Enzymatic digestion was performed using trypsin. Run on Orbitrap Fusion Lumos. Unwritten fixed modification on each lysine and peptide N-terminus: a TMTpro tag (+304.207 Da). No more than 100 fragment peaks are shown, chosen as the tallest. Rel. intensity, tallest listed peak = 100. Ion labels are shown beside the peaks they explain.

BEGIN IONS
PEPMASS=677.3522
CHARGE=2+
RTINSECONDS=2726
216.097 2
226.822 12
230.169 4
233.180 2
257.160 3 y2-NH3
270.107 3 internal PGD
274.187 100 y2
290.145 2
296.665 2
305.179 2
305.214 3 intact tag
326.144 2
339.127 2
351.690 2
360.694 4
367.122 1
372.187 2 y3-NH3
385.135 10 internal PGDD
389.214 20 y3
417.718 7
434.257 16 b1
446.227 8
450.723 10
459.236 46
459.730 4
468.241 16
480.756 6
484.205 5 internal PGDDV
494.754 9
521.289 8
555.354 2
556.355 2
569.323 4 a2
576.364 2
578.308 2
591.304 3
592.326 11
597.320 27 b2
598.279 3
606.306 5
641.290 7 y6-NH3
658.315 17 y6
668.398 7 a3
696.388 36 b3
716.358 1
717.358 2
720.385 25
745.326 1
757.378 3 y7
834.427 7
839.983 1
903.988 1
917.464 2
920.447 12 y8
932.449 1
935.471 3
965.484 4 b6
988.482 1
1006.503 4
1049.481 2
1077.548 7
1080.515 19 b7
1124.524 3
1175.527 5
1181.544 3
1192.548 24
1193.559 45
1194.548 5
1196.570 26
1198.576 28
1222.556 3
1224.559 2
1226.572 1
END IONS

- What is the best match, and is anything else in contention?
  {"EYVPGDDVR": "99%"}